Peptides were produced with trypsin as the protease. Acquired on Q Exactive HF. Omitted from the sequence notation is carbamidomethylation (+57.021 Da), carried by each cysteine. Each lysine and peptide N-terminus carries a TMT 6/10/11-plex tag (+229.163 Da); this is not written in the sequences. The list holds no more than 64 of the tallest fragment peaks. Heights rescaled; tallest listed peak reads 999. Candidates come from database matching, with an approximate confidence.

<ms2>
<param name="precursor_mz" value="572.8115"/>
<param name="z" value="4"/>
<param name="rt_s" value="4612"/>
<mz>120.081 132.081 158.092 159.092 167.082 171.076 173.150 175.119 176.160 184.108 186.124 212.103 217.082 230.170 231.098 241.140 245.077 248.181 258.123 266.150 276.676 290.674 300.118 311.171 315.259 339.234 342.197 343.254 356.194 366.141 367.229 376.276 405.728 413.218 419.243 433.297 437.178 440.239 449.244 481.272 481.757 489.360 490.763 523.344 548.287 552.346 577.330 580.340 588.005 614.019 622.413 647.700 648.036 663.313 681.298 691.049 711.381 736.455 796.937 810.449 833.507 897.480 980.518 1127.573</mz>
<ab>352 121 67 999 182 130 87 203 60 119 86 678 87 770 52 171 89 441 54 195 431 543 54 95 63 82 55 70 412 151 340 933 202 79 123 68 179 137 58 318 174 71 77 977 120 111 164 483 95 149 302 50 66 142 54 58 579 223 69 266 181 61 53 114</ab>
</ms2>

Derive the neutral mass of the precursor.
The calculation (m/z − 1.00728) × 4 returns 2287.217 Da.

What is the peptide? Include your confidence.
{"HNVMVSTEWAAPNVFK": 0.99}

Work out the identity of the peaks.
376.276 → y1 +K
523.344 → y2 +F
622.413 → y3 +V
736.455 → y4 +N
833.507 → y5 +P
367.229 → b1 +H
481.272 → b2 +N
241.140 → b2 2+
580.340 → b3 +V
290.674 → b3 2+
711.381 → b4 +M
356.194 → b4 2+
810.449 → b5 +V
405.728 → b5 2+
897.480 → b6 +S
449.244 → b6 2+
1127.573 → b8 +TE
440.239 → b6-H2O 2+
980.518 → b7-H2O
490.763 → b7-H2O 2+
339.234 → a1
552.346 → a3
184.108 → int(PN-CO)
212.103 → int(PN)
231.098 → int(TE)
258.123 → int(WA)
311.171 → int(PNV)
120.081 → Imm-F
159.092 → Imm-W
230.170 → cleaved tag

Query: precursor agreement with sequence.
We calculate m/z 572.8120, so the error is -0.9 ppm.